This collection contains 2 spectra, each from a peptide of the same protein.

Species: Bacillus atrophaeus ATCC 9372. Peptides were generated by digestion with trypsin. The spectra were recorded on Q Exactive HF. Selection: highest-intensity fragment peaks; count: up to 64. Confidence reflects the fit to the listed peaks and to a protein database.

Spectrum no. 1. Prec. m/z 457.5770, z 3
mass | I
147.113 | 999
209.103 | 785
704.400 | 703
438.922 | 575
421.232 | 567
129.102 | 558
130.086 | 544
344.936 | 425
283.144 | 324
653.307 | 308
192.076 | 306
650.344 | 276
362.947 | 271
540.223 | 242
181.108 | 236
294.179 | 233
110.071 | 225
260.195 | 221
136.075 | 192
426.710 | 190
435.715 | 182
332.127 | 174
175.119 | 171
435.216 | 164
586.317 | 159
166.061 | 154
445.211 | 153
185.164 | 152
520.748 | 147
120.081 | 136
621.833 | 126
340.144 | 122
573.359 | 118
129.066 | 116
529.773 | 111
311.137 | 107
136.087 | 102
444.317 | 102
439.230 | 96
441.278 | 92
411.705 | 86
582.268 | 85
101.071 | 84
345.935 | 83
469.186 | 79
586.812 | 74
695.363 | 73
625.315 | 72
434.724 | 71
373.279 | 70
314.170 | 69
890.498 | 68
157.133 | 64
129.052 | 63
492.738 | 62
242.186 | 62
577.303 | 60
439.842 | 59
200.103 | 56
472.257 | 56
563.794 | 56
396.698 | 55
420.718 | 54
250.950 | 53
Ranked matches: {"AGAIDRFHENIK": 0.99}
Peak labels: 147.113 is y1 | 129.102 is y1-H2O | 130.086 is y1-NH3 | 650.344 is y11^2 | 110.071 is imm H | 260.195 is y2 | 586.317 is y9^2 | 120.081 is imm F | 621.833 is y10^2 | 129.066 is b2 | 529.773 is y8^2 | 101.071 is a2 | 434.724 is b8^2 | 242.186 is y2-H2O | 577.303 is y9-H2O^2 | 200.103 is b3 | 472.257 is y7^2
Likely also present: AHMEALLK, 2+, precursor 456.75. Ions: 209.103 is b2 | 340.144 is b3 | 373.279 is y3 | 444.317 is y4 | 469.186 is b4 | 540.223 is b5 | 573.359 is y5 | 653.307 is b6 | 704.400 is y6

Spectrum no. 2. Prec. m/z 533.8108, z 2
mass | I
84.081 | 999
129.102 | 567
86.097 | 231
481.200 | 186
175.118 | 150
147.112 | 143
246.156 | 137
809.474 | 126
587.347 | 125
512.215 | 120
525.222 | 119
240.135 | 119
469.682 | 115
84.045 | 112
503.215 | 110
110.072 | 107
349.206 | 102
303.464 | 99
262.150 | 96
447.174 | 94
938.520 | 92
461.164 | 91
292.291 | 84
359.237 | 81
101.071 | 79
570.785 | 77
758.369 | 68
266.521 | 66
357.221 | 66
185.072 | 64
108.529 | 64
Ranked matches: {"KEALLYTTK": 0.99}
Peak labels: 84.081 is imm K-NH3 | 129.102 is y1-H2O | 86.097 is imm L/I | 147.112 is y1 | 809.474 is y7 | 240.135 is b2-H2O | 84.045 is imm E-H2O | 349.206 is y3 | 938.520 is y8

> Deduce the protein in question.
UV DNA damage endonuclease (uvsE, A0ABM5M215).

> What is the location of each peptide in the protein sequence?
KEALLYTTK (37-45), AGAIDRFHENIK (162-173).

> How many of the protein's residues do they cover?
21 of the 320 residues, or 7%.